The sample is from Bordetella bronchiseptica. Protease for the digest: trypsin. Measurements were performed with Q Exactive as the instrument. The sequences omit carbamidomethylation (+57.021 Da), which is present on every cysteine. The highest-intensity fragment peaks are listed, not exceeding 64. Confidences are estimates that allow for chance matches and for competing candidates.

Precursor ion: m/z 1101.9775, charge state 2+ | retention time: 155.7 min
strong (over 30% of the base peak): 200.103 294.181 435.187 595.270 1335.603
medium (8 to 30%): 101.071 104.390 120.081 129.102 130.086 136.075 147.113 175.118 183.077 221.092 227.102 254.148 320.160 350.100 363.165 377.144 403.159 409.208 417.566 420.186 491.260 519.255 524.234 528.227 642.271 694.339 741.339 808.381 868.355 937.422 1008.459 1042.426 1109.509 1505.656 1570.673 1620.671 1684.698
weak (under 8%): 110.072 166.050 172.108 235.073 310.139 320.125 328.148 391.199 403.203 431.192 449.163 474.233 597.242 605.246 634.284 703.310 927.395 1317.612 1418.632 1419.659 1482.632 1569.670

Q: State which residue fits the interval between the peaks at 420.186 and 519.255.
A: A residue mass of 99.068, that of valine (V), matches the observed gap of 99.069.

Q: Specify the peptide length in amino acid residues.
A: The peptide is 20 residues long.

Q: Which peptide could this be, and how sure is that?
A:
1. AQYGVDSM[Oxidation]PETAENVADDFK, 99%

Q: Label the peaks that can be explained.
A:
ion	m/z
imm Q	101.07
imm F	120.08
y1-H2O	129.10
y1-NH3	130.09
imm Y	136.08
y1	147.11
a2	172.11
b2-NH3	183.08
b2	200.10
YG internal	221.09
PE internal	227.10
SM[Oxidation] internal	235.07
y2	294.18
PET-H2O internal	310.14
YGV internal	320.16
PET internal	328.15
DSM[Oxidation] internal	350.10
b3	363.17
y3-H2O	391.20
b4-NH3	403.16
y3	409.21
b4	420.19
YGVD internal	435.19
ADDF internal	449.16
a5	491.26
b5	519.26
y4	524.23
PETAE internal	528.23
y5	595.27
b6	634.28
PETAEN internal	642.27
y6	694.34
b7-H2O	703.31
y7	808.38
b8	868.36
y8	937.42
y9	1008.46
y10	1109.51
y12	1335.60
y13-CH4SO	1418.63
y13	1482.63
y14	1569.67
y14 iso1	1570.67
y15	1684.70

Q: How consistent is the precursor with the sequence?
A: Calculation gives m/z 1101.9784, hence an error of -0.8 ppm.